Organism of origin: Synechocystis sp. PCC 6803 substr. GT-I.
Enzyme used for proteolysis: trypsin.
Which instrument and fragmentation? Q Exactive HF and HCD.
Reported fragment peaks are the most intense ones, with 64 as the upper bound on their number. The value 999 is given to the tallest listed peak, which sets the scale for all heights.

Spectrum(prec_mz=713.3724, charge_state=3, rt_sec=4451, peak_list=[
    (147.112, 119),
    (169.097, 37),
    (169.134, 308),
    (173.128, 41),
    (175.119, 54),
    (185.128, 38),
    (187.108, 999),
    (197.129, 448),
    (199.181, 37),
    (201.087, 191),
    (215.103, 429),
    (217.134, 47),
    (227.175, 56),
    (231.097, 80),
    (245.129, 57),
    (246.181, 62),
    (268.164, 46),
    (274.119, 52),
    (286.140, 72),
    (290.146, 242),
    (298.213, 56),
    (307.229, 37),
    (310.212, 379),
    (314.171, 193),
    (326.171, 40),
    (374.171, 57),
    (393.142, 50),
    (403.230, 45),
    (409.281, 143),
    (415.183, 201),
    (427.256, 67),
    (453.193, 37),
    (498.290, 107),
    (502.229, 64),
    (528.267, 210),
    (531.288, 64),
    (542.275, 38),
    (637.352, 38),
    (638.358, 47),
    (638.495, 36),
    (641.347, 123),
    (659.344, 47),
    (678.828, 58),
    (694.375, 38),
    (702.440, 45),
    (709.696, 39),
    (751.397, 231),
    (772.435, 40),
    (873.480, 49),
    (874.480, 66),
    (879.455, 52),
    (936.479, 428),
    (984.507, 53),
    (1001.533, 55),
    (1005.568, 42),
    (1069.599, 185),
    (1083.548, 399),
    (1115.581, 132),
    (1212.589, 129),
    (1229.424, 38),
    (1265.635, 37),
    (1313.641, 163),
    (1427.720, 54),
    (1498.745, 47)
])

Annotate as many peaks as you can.
mz,ion
147.112,y_1
246.181,y_2
637.352,y_5
751.397,y_6
879.455,y_7
936.479,y_8
1083.548,y_9
542.275,y_9²⁺
1212.589,y_10
1313.641,y_11
215.103,b_2
286.140,b_3
415.183,b_4
528.267,b_5
641.347,b_6
694.375,b_7-H2O
187.108,a_2
185.128,internal LA
199.181,internal LL-CO
201.087,internal AE
227.175,internal LL
231.097,internal TE
298.213,internal LLA
314.171,internal AEL
393.142,internal NYD
427.256,internal AELL

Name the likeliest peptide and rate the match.
DVAELLALTEFGQNYDIVK, 99%